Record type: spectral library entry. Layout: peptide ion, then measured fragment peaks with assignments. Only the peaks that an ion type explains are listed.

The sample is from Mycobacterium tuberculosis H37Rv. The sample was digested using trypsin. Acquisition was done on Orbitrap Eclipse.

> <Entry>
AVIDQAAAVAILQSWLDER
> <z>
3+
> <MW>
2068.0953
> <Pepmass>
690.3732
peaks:
'805.387': 1000 "y6";
'933.446': 794 "y7";
'304.162': 601 "y2";
'1046.528': 578 "y8";
'740.397': 535 "b8";
'916.422': 346 "y7-NH3";
'910.501': 338 "b10";
'839.464': 329 "b9";
'143.118': 311 "a2";
'718.355': 298 "y5";
'532.274': 250 "y4";
'419.189': 217 "y3";
'1230.648': 202 "y10";
'171.113': 196 "b2";
'669.359': 175 "b7";
'1159.612': 174 "y9";
'242.150': 165 "internal LQ";
'915.435': 161 "y7-H2O";
'175.119': 149 "y1";
'598.321': 148 "b6";
'458.220': 138 "y7-H2O++"
Estimated confidence: 99%

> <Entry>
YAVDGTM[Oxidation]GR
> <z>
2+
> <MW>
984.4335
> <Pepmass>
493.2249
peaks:
'207.111': 1000 "a2";
'136.075': 875 "imm(Y)";
'652.267': 838 "y6";
'235.107': 693 "b2";
'687.337': 691 "y7-CH4SO";
'751.335': 673 "y7";
'588.270': 534 "y6-CH4SO";
'473.244': 381 "y5-CH4SO";
'537.242': 368 "y5";
'822.371': 279 "y8";
'758.371': 224 "y8-CH4SO";
'175.118': 211 "y1"
Estimated confidence: 99%